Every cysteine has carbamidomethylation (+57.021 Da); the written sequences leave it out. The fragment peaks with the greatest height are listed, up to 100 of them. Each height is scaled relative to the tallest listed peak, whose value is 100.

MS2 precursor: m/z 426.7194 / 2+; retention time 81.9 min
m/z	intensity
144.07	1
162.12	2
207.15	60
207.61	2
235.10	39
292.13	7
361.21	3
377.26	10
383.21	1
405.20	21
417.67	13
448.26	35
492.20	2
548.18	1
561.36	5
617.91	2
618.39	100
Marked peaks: a2 (207.15), b2 (235.10), b3 (292.13), y2 (361.21), a4 (377.26), b4 (405.20), precursor-H2O 2+ (417.67), y3 (448.26), b5 (492.20), y4 (561.36), y5 (618.39)
Plausible peptides:
1. SFGISWR (0.99)
Monoisotopic mass: 851.4290 Da
Precursor error: -5.6 ppm
Matched intensity: 97%
Bonds covered: 4 of 6
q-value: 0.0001
Observed mass: 851.424 Da
Order not fixed by the main ion series: S1-F2, W6-R7

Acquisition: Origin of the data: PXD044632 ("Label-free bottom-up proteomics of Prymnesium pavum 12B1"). This sample is of Prymnesium parvum origin. Conditions of this sample: strain: 12B1; material: lyophilized cell pellet; extract: tryptic peptides (urea/SDS lysate). Digestion was done with trypsin. Instrument: Orbitrap Fusion (fragmentation by CID). Expect fragment mass errors of up to 0.5 m/z.